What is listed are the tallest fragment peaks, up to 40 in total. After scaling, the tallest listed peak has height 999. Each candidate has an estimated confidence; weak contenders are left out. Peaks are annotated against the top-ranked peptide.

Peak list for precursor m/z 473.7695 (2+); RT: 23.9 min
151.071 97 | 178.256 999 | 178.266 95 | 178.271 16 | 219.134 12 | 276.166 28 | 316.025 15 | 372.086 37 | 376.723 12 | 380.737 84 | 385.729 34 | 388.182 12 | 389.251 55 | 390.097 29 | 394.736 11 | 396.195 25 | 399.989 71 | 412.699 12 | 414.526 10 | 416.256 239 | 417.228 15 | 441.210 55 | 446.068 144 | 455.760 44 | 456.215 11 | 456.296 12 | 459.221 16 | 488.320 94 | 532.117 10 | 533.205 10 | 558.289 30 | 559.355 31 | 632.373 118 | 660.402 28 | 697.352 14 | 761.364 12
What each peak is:
mz,ion
276.166,y2
389.251,y3
488.320,y4
559.355,y5
660.402,y6
394.736,y7^2
388.182,b4
459.221,b5
558.289,b6
385.729,y7-H2O^2
441.210,b5-H2O
First choice: GTQTAVITR (confidence 0.99)
Formula: C39H71N13O14; Intensity explained: 15%; Backbone bonds with an ion: 6 of 8; Protein match: Protein FAM83D (FAM83D, Q9H4H8); Position in protein: 419-427; Precursor neutral mass: 945.524 Da; Residues the ladder does not order: G1-T2, T8-R9

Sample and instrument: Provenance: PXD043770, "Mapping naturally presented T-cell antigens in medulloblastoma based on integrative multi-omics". Sample from Homo sapiens. Enzyme field: none; sample not digested. Instrument: Orbitrap Fusion Lumos; fragmentation: CID.